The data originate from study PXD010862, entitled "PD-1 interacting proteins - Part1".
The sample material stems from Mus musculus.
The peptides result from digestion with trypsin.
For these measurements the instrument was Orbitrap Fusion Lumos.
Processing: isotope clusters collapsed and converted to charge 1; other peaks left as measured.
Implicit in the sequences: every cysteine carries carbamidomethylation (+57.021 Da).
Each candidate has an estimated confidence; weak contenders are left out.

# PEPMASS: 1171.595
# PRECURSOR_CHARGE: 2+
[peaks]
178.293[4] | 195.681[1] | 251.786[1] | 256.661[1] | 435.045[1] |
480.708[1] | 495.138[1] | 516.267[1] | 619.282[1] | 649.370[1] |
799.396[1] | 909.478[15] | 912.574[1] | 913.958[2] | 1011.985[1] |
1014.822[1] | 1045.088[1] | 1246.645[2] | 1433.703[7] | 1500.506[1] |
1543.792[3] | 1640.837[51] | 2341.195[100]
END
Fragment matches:
y8 909.478
y11 +SHL 1246.645
y14 +PAE 1543.792
y15 +P 1640.837
y16++ +W 913.958
b5 516.267
b7 +WP 799.396
b13 1433.703
internal PPAESH 619.282
First choice: ISSEVWPPAESHLPPESQPVR (high, 90%)
Modifications: none; Chemical formula: C105H160N28O33; Calculated mass: 2341.1703 Da; Explained intensity: 41%; Backbone bonds with an ion: 5 of 20; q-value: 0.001